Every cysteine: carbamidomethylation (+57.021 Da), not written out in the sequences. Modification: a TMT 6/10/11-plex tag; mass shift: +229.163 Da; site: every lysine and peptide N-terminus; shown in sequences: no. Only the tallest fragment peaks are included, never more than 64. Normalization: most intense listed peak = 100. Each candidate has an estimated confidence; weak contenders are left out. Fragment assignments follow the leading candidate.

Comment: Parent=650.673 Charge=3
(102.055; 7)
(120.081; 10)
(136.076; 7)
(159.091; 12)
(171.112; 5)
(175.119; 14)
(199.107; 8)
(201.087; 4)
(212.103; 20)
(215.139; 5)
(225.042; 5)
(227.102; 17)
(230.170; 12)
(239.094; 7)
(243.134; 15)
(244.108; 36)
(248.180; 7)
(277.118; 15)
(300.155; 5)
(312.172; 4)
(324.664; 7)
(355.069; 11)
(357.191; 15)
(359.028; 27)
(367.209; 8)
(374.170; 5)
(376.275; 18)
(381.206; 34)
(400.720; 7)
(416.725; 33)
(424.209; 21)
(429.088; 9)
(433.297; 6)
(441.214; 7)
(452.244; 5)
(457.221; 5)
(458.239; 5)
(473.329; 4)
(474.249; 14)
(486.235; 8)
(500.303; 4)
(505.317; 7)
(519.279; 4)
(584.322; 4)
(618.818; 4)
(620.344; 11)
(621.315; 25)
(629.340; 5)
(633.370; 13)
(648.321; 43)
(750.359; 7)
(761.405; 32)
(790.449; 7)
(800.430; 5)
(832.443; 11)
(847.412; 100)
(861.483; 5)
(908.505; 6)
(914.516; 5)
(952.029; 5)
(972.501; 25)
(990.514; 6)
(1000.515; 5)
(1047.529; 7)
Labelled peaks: {"175.119": "y1+", "474.249": "y4+", "621.315": "y5+", "750.359": "y6+", "847.412": "y7+", "424.209": "y7++", "1047.529": "y9+", "519.279": "b3+", "648.321": "b4+", "761.405": "b5+", "832.443": "b6+", "990.514": "b8+", "457.221": "y4-NH3+", "584.322": "b4-CH4SO+", "972.501": "b8-H2O+", "629.340": "p-CH4SO+++", "374.170": "internal PEF", "102.055": "immonium E", "120.081": "immonium F", "230.170": "tag ion"}
Peptide candidates:
- M(ox)AAEIAASLPEFPAMR	near certain
Molecular formula: C83[13C]4H141N20[15N]O25S2
Cleavages seen: 11 of 15
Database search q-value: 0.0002
Order not shown by the fragments: M1-A3, P13-M15

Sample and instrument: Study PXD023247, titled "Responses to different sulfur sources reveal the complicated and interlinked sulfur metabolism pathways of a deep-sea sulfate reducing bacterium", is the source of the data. Sample organism: Oceanidesulfovibrio marinus. Sample conditions: run type: fraction series; strain: CS1; material: cells. Digestion: trypsin. Instrument and fragmentation method: Q Exactive Plus, HCD.